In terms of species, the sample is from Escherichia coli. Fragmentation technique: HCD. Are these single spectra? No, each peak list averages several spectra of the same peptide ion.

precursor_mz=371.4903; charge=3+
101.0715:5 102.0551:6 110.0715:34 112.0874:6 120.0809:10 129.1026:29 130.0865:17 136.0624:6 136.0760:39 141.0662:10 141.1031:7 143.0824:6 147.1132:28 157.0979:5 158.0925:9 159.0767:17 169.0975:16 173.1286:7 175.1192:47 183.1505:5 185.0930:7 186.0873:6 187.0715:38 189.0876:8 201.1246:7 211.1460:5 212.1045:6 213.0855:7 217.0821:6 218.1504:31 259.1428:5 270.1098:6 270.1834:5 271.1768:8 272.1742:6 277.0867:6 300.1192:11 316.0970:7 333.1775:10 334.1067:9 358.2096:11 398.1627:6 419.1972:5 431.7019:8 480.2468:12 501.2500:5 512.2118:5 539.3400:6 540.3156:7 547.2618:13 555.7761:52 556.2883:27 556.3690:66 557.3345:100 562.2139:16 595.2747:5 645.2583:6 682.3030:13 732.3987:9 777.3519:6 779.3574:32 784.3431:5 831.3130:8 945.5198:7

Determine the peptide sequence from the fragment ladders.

With a charge of 3+, the precursor at m/z 371.4903 amounts to 1111.449 Da as a neutral molecule.

The y ions, taken from the C-terminus, build up from water plus a proton (19.018):
y1 147.1132: +128.0954 = K
y2 218.1504: +71.0372 = A
y3 333.1775: +115.0271 = D
y4 480.2468: +147.0693 = F
y5 595.2747: +115.0279 = D
y6 682.3030: +87.0283 = S
y7 779.3574: +97.0544 = P
Subtracting the last y ion from MH+: 333.10 = tentatively M(+15.99) + W, order unknown

b series, read from the N-terminus, starting from a proton (1.007):
b? 187.0715: +186.0642 = tentatively W, or A + D, or E + G, order unknown
b? 334.1067: +147.0352 = M(+15.99)

These singly charged ions give only part of the sequence: (186.0642 Da)M(ox)PSDFDAK.

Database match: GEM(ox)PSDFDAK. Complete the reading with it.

186.0642 Da is GE, whose residues add up to 186.064.
The peptide's calculated mass is 1111.449 Da.

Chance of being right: 0.99
Interpreted peaks: [(147.1132, "y1"), (218.1504, "y2"), (333.1775, "y3"), (480.2468, "y4"), (595.2747, "y5"), (682.3030, "y6"), (779.3574, "y7"), (187.0715, "b2"), (334.1067, "b3"), (129.1026, "y1-H2O"), (130.0865, "y1-NH3"), (201.1246, "y2-NH3"), (270.1098, "b3-CH4SO"), (316.0970, "b3-H2O"), (831.3130, "b8-CH4SO"), (159.0767, "a2"), (300.1192, "int(PSD)"), (562.2139, "int(PSDFD)"), (102.0551, "Imm-E"), (120.0809, "Imm-F")]